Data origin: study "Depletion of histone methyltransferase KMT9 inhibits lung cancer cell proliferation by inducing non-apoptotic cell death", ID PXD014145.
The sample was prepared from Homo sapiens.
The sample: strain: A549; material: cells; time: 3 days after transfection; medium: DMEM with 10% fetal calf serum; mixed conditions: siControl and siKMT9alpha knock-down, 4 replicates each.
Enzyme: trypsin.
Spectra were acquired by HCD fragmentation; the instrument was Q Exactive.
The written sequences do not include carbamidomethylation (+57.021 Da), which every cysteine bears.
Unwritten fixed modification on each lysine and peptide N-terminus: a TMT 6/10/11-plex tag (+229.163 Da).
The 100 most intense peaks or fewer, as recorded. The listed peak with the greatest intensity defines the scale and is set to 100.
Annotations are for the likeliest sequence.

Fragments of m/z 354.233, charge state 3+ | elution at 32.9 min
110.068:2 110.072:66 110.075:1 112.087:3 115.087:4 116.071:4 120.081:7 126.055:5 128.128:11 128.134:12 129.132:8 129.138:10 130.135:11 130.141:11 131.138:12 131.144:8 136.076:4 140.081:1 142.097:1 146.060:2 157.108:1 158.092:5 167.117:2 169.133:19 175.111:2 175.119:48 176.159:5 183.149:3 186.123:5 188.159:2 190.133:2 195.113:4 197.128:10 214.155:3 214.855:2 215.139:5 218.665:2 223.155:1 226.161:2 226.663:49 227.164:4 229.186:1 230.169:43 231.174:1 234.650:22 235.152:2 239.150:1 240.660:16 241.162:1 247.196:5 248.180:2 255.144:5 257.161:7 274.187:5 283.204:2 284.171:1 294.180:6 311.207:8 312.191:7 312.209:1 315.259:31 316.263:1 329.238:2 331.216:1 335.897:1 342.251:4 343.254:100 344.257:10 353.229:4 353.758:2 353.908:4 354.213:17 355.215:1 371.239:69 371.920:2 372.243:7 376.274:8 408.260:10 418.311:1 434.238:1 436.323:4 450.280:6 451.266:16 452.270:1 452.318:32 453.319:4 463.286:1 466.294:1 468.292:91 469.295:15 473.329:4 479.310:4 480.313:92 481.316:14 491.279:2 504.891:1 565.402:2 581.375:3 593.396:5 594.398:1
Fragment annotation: y1 175.119; y2 274.187; y3 371.239; y3^2 186.123; y4 468.292; y4^2 234.650; y5 581.375; b1 343.254; b2 480.313; b2^2 240.660; b3 593.396; y1-H2O 157.108; y1-NH3 158.092; y2-NH3 257.161; y3-H2O 353.229; y4-H2O 450.280; y4-NH3 451.266; a1 315.259; a2 452.318; a3 565.402; int PP-CO 167.117; int PV-CO 169.133; int PP 195.113; int PV 197.128; int PPV 294.180; imm(H) 110.072; imm(R-NH3) 112.087; cleaved tag 230.169; reporter ion 128.128; reporter ion 128.134; reporter ion 129.132; reporter ion 129.138; reporter ion 130.135; reporter ion 130.141; reporter ion 131.138; reporter ion 131.144; cleaved tag isotope 231.174; y4^2 isotope 235.152; b2^2 isotope 241.162; a1 isotope 316.263; b1 isotope 344.257; y3 isotope 372.243; y4-NH3 isotope 452.270; a2 isotope 453.319; y4 isotope 469.295; b2 isotope 481.316; b3 isotope 594.398
Plausible peptides:
- LHLPPVR - near certain
Modified residues: only the fixed ones | Chemical formula: C47[13C]4H86N13[15N]O10 | Matched intensity: 80% | Bond coverage: 6 of 6 | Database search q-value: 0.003 | From protein: Alpha-2-macroglobulin receptor-associated protein (LRPAP1, P30533) | Position in protein: 69-75 | Protein's organism: Homo sapiens | Order not shown by the fragments: none